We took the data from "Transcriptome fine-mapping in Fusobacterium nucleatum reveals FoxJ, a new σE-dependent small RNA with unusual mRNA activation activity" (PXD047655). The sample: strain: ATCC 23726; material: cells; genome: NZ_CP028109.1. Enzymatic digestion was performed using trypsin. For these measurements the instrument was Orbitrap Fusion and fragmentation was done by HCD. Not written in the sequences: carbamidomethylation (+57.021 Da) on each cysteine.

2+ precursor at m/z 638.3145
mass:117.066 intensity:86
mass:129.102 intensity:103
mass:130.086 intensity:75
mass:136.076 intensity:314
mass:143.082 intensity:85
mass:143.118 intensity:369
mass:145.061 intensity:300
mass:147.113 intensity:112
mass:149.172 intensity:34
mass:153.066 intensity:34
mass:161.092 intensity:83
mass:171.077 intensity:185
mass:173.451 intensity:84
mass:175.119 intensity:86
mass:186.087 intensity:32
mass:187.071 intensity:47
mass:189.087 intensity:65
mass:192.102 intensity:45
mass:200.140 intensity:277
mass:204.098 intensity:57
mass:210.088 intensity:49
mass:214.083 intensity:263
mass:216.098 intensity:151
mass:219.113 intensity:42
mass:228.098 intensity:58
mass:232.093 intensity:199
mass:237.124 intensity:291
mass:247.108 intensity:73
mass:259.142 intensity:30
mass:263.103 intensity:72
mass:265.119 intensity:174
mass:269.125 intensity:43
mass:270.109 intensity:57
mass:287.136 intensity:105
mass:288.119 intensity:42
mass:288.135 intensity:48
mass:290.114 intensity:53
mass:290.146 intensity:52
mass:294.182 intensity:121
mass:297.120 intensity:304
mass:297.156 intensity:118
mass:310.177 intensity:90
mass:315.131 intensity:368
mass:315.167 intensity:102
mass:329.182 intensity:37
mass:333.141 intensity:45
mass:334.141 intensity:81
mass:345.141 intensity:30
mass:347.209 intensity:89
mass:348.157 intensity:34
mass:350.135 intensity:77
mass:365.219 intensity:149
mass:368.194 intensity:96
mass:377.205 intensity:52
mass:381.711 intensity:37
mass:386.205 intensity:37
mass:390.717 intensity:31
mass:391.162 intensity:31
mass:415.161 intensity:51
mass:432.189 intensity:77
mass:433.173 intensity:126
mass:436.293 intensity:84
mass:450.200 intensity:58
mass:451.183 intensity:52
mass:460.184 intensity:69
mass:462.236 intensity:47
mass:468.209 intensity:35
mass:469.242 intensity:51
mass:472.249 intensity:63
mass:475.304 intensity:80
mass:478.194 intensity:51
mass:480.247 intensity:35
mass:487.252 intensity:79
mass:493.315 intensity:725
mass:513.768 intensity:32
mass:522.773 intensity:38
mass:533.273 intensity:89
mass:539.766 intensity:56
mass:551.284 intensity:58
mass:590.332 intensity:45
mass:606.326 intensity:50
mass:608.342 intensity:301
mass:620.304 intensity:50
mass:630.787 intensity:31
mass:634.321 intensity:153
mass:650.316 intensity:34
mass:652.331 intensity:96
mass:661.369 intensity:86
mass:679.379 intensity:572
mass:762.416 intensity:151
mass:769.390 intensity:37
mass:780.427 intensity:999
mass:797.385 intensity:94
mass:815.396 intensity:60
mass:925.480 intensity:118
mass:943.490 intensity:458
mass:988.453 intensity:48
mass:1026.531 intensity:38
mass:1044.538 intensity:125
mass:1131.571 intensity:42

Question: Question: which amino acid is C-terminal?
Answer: Lysine, written K.

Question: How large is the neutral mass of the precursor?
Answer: 1274.614 Da, calculated as (m/z − 1.00728) × 2.

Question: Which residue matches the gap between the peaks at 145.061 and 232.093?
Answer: Observed difference: 87.032. Matching residue: serine (S). Residue mass: 87.032.

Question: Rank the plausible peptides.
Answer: SGSTYTADGK(+14.02)FK
Confidence: 90%

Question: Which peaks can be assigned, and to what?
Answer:
y7: 780.427
y4: 493.315
y6: 679.379
y8: 943.490
b4-H2O: 315.131
imm Y: 136.076
y5: 608.342
b2: 145.061
TY-CO internal: 237.124
GK(+14.02) internal: 200.140
b3-H2O: 214.083
b3: 232.093
ST-H2O internal: 171.077
TY internal: 265.119
y7-H2O: 762.416
y9: 1044.538
y2: 294.182
y8-H2O: 925.480
y1: 147.113
y1-H2O: 129.102
DGK(+14.02) internal: 315.167
GK(+14.02)F internal: 347.209
y6-H2O: 661.369
a2: 117.066
y3: 436.293
ST-CO internal: 161.092
y4-H2O: 475.304
y1-NH3: 130.086
TY-H2O internal: 247.108
ST internal: 189.087
y8 2+: 472.249
TAD-H2O internal: 270.109
a3: 204.098
YTAD internal: 451.183
b5-H2O: 478.194
AD internal: 187.071
DGK(+14.02)F internal: 462.236
y5-H2O: 590.332
b4: 333.141
y10: 1131.571
TAD internal: 288.119
y9 2+: 522.773
y9-H2O: 1026.531
y7-H2O 2+: 381.711
ADGK(+14.02) internal: 386.205
y9-H2O 2+: 513.768
y7 2+: 390.717
TADG internal: 345.141

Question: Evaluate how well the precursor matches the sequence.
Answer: Theoretical m/z 638.3144; mass error +0.1 ppm.